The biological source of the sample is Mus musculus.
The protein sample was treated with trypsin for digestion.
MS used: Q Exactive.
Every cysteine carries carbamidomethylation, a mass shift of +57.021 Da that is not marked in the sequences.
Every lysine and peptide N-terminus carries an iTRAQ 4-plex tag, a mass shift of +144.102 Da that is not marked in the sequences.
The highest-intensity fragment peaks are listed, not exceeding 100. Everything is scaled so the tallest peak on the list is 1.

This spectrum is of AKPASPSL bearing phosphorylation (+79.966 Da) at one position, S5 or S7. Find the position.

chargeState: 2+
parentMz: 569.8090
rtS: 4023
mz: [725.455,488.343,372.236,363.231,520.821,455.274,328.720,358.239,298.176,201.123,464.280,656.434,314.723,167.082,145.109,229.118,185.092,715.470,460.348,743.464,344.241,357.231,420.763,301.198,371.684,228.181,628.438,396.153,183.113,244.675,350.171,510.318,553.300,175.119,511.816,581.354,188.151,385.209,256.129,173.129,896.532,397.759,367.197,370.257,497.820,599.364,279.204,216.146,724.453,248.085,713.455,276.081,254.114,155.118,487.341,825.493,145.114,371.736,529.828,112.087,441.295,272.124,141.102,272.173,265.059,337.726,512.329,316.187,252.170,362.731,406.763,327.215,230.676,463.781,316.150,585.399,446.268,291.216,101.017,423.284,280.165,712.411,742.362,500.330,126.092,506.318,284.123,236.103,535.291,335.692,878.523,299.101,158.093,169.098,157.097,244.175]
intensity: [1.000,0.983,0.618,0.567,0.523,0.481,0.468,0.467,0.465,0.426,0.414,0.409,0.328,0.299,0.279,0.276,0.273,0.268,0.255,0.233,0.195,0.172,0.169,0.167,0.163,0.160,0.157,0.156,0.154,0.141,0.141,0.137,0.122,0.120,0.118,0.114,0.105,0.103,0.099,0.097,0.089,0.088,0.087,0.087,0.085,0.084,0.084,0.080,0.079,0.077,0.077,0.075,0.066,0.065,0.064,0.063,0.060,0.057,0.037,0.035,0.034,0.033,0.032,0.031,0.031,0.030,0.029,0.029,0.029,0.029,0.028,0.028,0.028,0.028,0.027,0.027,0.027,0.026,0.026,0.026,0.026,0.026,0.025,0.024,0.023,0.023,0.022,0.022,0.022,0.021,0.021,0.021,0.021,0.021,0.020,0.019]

Compatible with b5^2+ at 372.236, b6^2+ at 420.763 and b5 at 743.464: S7. Not compatible: S5. S7 is the modified position, so the peptide reads AKPASPS[+79.9663]L.

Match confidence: 99%
Annotation: PA-CO internal (141.10), whole tag (145.11), SP-CO internal (157.10), SP-H2O internal (167.08), PA internal (169.10), SP internal (185.09), a1 (188.15), y2-H3PO4 (201.12), b1 (216.15), PAS internal (256.13), PS[+79.9663] internal (265.06), y3-H3PO4 (298.18), y2 (299.10), b4^2+ (328.72), b5-H2O^2+ (363.23), KP internal (370.26), b5^2+ (372.24), y4-H3PO4 (385.21), y3 (396.15), b6^2+ (420.76), KPA internal (441.30), b7-H3PO4^2+ (455.27), a2 (460.35), b2 (488.34), precursor-H3PO4^2+ (520.82), y6-H3PO4 (553.30), b3 (585.40), a4 (628.44), b4 (656.43), a5 (715.47), b5-H2O (725.46), b5 (743.46), y7-H3PO4 (825.49)